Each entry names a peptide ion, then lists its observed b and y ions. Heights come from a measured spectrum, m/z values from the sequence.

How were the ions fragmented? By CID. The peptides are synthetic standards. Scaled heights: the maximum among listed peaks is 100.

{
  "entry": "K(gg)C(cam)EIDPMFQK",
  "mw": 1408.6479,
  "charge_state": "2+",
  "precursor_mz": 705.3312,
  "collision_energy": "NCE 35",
  "mzs": [650.333,760.329,1007.487,765.360,645.302,878.444,403.176,988.423,1135.491,422.240,532.218,275.171,632.278,1167.517,1263.550,504.247,553.280,568.249],
  "intensities": [100.0,66.0,17.0,16.0,12.0,10.0,9.0,7.0,7.0,6.0,6.0,5.0,5.0,4.0,4.0,2.0,1.0,1.0],
  "label": ["y5","b5","y8","y6","b4","y7","b2","b7","b8","y3","b3","y2","b9++","y9","b9","y8++","y4","b8++"]
}

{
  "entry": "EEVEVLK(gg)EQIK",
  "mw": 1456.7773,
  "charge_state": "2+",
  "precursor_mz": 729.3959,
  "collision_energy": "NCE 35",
  "mzs": [872.520,759.436,517.298,600.353,971.588,1100.631,1311.679,699.356,586.272,487.203,941.494,358.161,388.255,550.819,486.298,1199.699,259.092,1070.536,1198.595,260.197,664.875,471.251,656.343,436.764],
  "intensities": [100.0,93.0,61.0,45.0,43.0,33.0,29.0,28.0,22.0,20.0,19.0,12.0,12.0,12.0,8.0,8.0,7.0,7.0,7.0,6.0,4.0,3.0,3.0,1.0],
  "label": ["y6","y5","y4","y9++","y7","y8","b10","b6","b5","b4","b7","b3","y3","y8++","y7++","y9","b2","b8","b9","y2","y10++","b7++","b10++","y6++"]
}

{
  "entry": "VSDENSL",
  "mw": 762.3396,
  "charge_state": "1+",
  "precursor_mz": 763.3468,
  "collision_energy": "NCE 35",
  "mzs": [632.252,545.220,431.177,577.246,333.177,664.278,302.135,462.219],
  "intensities": [100.0,92.0,35.0,24.0,11.0,10.0,6.0,5.0],
  "label": ["b6","b5","b4","y5","y3","y6","b3","y4"]
}

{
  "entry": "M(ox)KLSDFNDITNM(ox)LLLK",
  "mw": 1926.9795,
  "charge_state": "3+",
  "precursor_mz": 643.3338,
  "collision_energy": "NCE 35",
  "mzs": [848.491,891.444,540.755,747.443,834.902,967.419,591.281,770.390,484.213,778.360,260.197,826.932,424.749,481.291,721.818,373.281,486.365,633.400,595.826,961.575,1080.503,389.222,426.700,852.392,374.225,243.686,538.805,726.874,476.254,890.979,1076.602,276.138,669.360,738.349,238.631,296.144,317.204,369.678,1181.551,648.300],
  "intensities": [100.0,92.2,72.4,56.6,52.6,44.8,43.4,42.1,39.5,35.5,32.9,32.9,30.3,27.6,27.6,25.0,19.7,19.7,18.4,14.5,13.2,11.8,11.8,11.8,10.5,7.9,7.9,7.9,6.6,6.6,5.3,3.9,3.9,3.9,2.6,2.6,2.6,2.6,2.6,1.3],
  "label": ["y7","b15++","b9++","y6","b14++","b8","b5","y13++","b8++","b13++","y2","y14++","y7++","y8++","b12++","y3","y4","y5","y10++","y8","b9","b3","b7++","b7","y6++","y4++","y9++","y12++","b4","y15++","y9","b2","y11++","b6","b4++","b5++","y5++","b6++","b10","b11++"]
}